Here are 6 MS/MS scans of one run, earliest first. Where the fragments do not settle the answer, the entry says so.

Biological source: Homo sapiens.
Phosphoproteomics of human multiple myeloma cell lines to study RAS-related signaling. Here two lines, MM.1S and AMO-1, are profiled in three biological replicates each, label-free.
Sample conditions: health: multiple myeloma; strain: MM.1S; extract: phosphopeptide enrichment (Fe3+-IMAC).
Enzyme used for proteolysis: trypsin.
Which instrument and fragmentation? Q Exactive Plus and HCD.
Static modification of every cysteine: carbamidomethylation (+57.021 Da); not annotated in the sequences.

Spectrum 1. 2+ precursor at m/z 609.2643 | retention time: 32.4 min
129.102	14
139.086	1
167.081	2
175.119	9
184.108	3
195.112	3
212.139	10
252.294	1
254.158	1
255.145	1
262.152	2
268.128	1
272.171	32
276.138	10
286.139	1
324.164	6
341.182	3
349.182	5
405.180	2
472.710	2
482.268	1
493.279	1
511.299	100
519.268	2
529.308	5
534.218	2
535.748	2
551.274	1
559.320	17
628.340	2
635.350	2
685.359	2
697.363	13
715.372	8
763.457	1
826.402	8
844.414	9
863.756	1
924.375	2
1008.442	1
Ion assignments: y_1+ (175.12), b_2-CH4SO+ (212.14), y_2+ (262.15), b_2+ (276.14), b_3-CH4SO+ (341.18), y_3+ (349.18), b_3+ (405.18), y_9++ (535.75), y_5+ (559.32), y_6-H3PO4+ (628.34), y_7-H3PO4+ (715.37), y_8-H3PO4+ (844.41), y_8-H2O+ (924.38)
Peptide matches:
1) M(ox)KESS(ph)PLSSR (95%)
2) M(ox)KES(ph)SPLSSR (5%)
The fragments leave the site open.

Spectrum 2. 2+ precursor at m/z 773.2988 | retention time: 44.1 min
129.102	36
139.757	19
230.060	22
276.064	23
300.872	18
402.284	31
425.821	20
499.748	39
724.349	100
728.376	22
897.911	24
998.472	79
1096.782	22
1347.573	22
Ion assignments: y_1-H2O+ (129.10), b_2+ (276.06), y_3+ (402.28), y_9-H3PO4++ (499.75), y_9-H3PO4+ (998.47)
Peptide matches:
1) CDSSPDS(ph)AEDVRK (80%)
2) other (20%)

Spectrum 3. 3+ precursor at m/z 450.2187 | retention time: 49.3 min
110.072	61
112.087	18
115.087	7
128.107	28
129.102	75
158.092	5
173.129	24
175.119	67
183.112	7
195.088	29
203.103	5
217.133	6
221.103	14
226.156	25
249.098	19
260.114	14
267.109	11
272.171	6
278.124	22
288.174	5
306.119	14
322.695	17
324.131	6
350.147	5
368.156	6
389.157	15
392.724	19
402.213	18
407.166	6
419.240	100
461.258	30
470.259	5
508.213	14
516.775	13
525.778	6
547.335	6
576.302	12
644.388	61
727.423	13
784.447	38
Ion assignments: immonium H (110.07), immonium R-NH3 (112.09), y_1-NH3+ (158.09), a_2+ (173.13), y_1+ (175.12), b_2-H2O+ (183.11), int(HG) (195.09), int(PK) (226.16), int(EH-H2O) (249.10), int(EH) (267.11), int(EHG-H2O) (306.12), y_5++ (322.70), int(EHG) (324.13), int(TEH-H2O) (350.15), int(TEH) (368.16), int(T(ph)PK-H2O) (389.16), y_7-H3PO4++ (392.72), y_3-NH3+ (402.21), int(T(ph)PK) (407.17), y_3+ (419.24), y_8-H3PO4++ (461.26), y_9-H3PO4++ (525.78), y_4+ (547.34), y_10-H3PO4++ (576.30), y_5+ (644.39), y_6-H3PO4+ (727.42), y_7-H3PO4+ (784.45)
Peptide matches:
1) VTEHGT(ph)PKPFR (99%)

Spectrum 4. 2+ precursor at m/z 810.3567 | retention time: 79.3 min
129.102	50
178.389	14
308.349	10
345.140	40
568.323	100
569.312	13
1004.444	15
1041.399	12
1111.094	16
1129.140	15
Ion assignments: b_3+ (345.14), y_5+ (568.32), y_9+ (1004.44)
Peptide matches:
1) TQDPSSPGTT(ph)PPQAR (35%)
2) TQDPSS(ph)PGTTPPQAR (10%)
3) TQDPSSPGT(ph)TPPQAR (10%)
4) other (45%)
The fragments leave the site open.

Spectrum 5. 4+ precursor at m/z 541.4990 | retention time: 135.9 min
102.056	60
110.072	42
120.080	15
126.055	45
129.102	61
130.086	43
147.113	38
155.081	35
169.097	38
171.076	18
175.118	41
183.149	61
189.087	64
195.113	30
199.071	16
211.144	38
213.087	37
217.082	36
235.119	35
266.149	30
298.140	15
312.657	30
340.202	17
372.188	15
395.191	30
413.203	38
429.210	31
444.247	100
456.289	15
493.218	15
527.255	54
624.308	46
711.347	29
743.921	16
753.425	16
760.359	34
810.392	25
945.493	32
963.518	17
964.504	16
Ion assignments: immonium E (102.06), immonium H (110.07), immonium F (120.08), y_1-H2O+ (129.10), y_1-NH3+ (130.09), y_1+ (147.11), a_2+ (189.09), b_2-H2O+ (199.07), b_2+ (217.08), y_5++ (312.66), y_3-H2O+ (372.19), y_4+ (527.26), y_5+ (624.31), y_6+ (711.35), int(PFRETE) (760.36)
Peptide matches:
1) SES(ph)PFRETEPLVSPHQDK (45%)
2) SESPFRET(ph)EPLVSPHQDK (40%)
3) other (15%)
The fragments leave the site open.

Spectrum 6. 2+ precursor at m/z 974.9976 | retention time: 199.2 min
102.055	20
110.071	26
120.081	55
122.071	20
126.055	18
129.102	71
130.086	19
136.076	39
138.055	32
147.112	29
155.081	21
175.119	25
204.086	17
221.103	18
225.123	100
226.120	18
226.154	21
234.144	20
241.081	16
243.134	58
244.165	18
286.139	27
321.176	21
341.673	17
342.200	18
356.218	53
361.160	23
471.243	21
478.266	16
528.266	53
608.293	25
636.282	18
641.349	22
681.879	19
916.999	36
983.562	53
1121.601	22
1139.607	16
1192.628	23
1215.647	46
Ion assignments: a_1+ (102.06), y_1-H2O+ (129.10), y_1-NH3+ (130.09), y_1+ (147.11), b_2-H2O+ (225.12), y_2+ (234.14), b_2+ (243.13), int(LDG) (286.14), y_3+ (321.18), int(LLD) (342.20), b_3+ (356.22), b_4+ (471.24), b_5+ (528.27), b_6+ (641.35), y_9+ (983.56), b_11-H3PO4+ (1121.60), y_11-H3PO4+ (1139.61), b_12-H3PO4+ (1192.63)
Peptide matches:
1) (ac)-SLLDGLASS(ph)PRAPLQSSK (80%)
2) (ac)-SLLDGLAS(ph)SPRAPLQSSK (5%)
The fragments leave the site open.